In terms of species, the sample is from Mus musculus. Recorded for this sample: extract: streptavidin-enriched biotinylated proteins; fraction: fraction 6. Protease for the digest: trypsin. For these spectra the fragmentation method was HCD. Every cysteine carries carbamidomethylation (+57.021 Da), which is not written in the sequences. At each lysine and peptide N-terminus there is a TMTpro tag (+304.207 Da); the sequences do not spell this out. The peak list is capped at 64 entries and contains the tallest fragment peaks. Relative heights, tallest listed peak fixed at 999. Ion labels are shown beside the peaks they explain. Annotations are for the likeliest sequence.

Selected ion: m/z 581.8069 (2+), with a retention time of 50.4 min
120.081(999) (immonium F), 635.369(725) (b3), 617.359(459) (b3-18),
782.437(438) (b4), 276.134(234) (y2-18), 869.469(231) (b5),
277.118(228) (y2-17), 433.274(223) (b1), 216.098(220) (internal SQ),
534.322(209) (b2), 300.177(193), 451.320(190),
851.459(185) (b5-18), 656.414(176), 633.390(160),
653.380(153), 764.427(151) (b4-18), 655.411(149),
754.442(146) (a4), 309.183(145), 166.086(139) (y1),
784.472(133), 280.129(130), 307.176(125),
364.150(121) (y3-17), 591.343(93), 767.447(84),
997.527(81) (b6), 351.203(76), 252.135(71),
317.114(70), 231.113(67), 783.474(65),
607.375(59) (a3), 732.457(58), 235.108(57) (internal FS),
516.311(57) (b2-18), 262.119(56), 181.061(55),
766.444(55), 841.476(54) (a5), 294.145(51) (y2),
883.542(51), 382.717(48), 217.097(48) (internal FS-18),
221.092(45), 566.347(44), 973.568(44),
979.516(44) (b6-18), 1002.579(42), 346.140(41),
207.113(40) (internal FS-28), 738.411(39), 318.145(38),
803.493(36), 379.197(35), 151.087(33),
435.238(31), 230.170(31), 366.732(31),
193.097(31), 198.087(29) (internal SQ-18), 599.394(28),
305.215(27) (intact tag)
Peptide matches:
1. QTTFSQF	0.99
Formula: C47[13C]7H80N10[15N]2O16; Calculated mass: 1161.5991 Da; Share of listed intensity explained: 64%; Source protein: SLIT and NTRK-like protein 5 (Slitrk5, Q810B7); Taxon: Mus musculus; Measured neutral mass: 1161.599 Da; Order not fixed by the main ion series: none